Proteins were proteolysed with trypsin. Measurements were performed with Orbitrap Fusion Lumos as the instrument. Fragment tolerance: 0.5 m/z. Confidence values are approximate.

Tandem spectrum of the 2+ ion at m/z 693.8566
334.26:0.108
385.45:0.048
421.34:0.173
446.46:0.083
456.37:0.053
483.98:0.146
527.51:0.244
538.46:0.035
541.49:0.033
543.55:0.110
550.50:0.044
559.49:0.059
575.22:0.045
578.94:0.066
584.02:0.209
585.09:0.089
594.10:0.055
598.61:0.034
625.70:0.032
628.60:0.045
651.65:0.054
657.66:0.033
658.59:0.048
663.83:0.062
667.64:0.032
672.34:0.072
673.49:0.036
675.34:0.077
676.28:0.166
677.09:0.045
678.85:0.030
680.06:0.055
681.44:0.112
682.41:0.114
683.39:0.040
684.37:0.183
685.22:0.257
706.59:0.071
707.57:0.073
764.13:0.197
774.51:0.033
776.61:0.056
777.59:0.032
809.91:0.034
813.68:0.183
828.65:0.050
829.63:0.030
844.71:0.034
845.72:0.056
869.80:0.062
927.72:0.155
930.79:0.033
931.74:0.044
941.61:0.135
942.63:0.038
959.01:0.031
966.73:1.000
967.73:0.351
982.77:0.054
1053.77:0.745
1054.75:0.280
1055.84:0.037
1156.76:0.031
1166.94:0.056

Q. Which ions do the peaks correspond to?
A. 446.46 = y4 | 559.49 = y5 | 706.59 = y6 | 966.73 = y8 | 483.98 = y8^2+ | 1053.77 = y9 | 527.51 = y9^2+ | 584.02 = y10^2+ | 334.26 = b3 | 421.34 = b4 | 681.44 = b6 | 828.65 = b7 | 941.61 = b8 | 541.49 = y5-18 | 685.22 = parent-18^2+ | 829.63 = b7 M+1 | 942.63 = b8 M+1 | 967.73 = y8 M+1 | 1054.75 = y9 M+1

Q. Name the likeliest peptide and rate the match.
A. GYISPYFINNAK
Certainty: very high

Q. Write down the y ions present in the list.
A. y4, y5, y6, y8, y9 and y10.

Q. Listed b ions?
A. b3, b4, b6, b7 and b8.

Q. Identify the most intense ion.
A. You are looking at y8 at m/z 966.73, which corresponds to the last 8 residues (PYFINNAK), charge 1+.